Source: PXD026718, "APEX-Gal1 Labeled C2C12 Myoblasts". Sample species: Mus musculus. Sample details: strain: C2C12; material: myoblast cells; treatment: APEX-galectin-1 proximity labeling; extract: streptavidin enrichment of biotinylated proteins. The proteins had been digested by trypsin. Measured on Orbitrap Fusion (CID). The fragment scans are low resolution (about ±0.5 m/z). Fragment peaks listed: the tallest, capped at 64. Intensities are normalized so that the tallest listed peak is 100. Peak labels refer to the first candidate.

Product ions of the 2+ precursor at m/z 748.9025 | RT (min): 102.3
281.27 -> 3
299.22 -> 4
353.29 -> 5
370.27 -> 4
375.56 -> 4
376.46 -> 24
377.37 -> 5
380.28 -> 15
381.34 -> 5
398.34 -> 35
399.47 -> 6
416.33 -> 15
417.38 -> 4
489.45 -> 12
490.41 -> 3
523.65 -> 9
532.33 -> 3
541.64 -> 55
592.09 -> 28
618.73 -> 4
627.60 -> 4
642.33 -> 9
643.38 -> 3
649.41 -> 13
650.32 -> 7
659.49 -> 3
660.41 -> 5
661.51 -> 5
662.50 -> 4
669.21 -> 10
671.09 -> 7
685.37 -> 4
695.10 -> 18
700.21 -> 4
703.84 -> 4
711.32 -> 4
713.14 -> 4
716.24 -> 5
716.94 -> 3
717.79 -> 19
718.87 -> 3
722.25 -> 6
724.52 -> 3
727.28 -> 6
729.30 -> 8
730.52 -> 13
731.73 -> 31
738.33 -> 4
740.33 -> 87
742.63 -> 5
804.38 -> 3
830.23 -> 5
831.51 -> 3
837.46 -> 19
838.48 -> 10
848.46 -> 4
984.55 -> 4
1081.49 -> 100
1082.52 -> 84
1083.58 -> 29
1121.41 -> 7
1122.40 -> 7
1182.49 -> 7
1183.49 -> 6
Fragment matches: 376.46: y1+, 489.45: y2+, 649.41: y3+, 837.46: y5+, 984.55: y6+, 1081.49: y7+, 541.64: y7++, 592.09: y8++, 416.33: b5+, 660.41: b7+, 848.46: b9+, 1121.41: b11+, 398.34: b5-H2O+, 642.33: b7-H2O+, 729.30: b8-H2O+, 740.33: p-H2O++, 377.37: y1+ M+1, 399.47: b5-H2O+ M+1, 417.38: b5+ M+1, 490.41: y2+ M+1, 643.38: b7-H2O+ M+1, 650.32: y3+ M+1, 838.48: y5+ M+1, 1082.52: y7+ M+1
Likeliest peptide: VGSATPFSTC(+57.02)LK(+229.16) - near certain, 99%
Modified residues: carbamidomethylation on C10 and a TMT 6/10/11-plex tag on K12 | Elemental formula: C63[13C]4H110N15[15N]O20S | Monoisotopic mass: 1495.7908 Da | Explained intensity: 66% | Source protein: Alpha-sarcoglycan (Sgca, P82350) | Protein positions: 200-211 | Order not shown by the fragments: V1-A4, S8-T9